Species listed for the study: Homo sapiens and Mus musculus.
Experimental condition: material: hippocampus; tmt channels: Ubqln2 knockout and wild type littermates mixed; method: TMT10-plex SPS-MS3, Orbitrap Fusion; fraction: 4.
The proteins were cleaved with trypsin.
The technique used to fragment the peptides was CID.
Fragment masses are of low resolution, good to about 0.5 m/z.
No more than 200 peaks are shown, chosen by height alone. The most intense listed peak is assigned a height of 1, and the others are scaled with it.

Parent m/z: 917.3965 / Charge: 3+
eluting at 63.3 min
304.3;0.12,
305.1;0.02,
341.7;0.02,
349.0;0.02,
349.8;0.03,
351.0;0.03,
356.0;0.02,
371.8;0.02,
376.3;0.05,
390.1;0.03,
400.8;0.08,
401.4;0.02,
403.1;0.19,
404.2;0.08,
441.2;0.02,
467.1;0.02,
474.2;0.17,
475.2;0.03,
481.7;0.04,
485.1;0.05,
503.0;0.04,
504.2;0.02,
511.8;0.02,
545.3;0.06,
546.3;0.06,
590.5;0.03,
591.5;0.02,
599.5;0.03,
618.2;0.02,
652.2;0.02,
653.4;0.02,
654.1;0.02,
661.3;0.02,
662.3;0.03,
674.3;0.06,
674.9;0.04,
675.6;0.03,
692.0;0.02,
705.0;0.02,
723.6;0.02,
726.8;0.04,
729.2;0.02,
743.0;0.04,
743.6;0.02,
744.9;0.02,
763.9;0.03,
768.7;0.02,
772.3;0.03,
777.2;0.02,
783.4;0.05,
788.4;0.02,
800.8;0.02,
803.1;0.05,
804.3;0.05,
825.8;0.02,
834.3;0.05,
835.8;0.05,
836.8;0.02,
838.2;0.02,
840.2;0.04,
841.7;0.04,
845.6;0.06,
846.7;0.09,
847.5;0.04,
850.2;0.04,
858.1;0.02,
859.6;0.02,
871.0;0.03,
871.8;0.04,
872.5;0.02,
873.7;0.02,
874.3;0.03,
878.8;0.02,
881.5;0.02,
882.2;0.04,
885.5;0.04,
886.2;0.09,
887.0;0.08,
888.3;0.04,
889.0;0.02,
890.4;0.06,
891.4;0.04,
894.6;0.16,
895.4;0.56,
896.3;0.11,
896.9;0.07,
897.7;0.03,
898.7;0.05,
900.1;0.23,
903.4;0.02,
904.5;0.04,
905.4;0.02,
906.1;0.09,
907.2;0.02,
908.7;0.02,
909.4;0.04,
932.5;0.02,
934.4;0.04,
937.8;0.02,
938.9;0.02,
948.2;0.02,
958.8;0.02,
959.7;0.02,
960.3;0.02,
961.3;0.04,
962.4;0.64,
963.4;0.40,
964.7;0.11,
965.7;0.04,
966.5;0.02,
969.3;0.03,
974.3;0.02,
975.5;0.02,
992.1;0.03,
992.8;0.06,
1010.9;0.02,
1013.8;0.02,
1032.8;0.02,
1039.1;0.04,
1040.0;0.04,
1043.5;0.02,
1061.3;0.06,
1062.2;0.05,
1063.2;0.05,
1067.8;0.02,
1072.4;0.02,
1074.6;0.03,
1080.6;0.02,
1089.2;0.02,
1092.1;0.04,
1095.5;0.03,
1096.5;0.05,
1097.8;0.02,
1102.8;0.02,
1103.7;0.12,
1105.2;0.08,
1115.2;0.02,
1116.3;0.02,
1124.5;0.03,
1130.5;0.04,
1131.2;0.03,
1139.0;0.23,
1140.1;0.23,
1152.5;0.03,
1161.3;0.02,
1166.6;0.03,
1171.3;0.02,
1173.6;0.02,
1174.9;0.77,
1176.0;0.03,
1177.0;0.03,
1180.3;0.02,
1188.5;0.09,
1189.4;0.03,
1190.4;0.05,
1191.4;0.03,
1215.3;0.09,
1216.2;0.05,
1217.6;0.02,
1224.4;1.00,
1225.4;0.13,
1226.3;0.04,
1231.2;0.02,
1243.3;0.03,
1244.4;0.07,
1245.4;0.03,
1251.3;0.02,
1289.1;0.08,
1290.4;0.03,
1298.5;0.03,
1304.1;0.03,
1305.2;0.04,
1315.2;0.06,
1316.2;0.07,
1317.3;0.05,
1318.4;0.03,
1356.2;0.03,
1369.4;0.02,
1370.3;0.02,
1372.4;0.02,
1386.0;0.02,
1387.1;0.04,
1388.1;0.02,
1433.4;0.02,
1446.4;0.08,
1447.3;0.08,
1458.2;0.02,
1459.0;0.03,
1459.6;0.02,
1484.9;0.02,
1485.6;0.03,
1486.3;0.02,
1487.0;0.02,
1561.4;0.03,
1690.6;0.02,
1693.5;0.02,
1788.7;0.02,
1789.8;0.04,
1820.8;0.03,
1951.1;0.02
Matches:
1. [TMT6plex]-C[Carbamidomethyl]LGGGC[Carbamidomethyl]GAPEEENEEEEEAAVER (0.99)
Modifications: a TMT 6/10/11-plex tag on the N-terminus, carbamidomethylation on C1 and carbamidomethylation on C6
Formula: C106[13C]4H173N30[15N]O47S2
Mass error: +1.1 ppm
Share of listed intensity explained: 43%
Cleavages seen: 11 of 22
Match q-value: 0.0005
Protein match: Anoctamin-8 (Ano8, Q6PB70)
Protein positions: 541-563
Organism: Mus musculus
Residues whose order the peaks leave open: G3-C6, G7-A8, E11-N13, E22-R23
Assigned peaks: 1224.4: b21++; 1174.9: b20++; 962.4: b8; 895.4: y15++; 963.4: b8 isotope; 1139.0: b19++; 403.1: y3; 474.2: y4; 1103.7: b18++; 304.3: y2; 886.2: y15-NH3++ or y15-H2O++; 1188.5: b10; 846.7: y14++; 1215.3: b21-H2O++; 545.3: y5; 1190.4: y10; 834.3: b6; 1189.4: b10 isotope; 390.1: b1; 1191.4: y10 isotope; 1124.5: y21++; 1788.7: y15